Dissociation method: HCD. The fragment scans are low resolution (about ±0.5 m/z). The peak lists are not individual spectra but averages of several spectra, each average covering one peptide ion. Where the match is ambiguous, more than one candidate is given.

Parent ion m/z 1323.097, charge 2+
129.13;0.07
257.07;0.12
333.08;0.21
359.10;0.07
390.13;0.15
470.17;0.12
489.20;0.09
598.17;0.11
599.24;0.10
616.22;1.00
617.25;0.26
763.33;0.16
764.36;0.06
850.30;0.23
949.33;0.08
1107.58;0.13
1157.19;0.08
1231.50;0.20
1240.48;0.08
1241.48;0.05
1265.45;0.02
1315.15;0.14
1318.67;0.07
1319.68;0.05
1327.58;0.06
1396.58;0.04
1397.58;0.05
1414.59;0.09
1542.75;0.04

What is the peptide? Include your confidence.
FGQVGVGNNDDHSSPGQVSFPEDQK
Certainty: 99%
Other possibilities: none close

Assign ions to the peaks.
* 616.22 = y5
* 850.30 = y7
* 333.08 = b3
* 1231.50 = y11
* 763.33 = y6
* 390.13 = y3
* 1107.58 = y21²⁺
* 257.07 = y2-H2O
* 598.17 = y5-H2O
* 489.20 = b5
* 1414.59 = b14
* 1240.48 = b12
* 949.33 = y8
* 1157.19 = y22²⁺
* 129.13 = y1-H2O
* 1318.67 = y12
* 764.36 = y6+i
* 1327.58 = b13
* 1241.48 = b12+i
* 1319.68 = y12+i
* 1397.58 = b14-NH3
* 1396.58 = b14-H2O
* 1542.75 = y14

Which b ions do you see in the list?
b3, b5, b12, b13 and b14.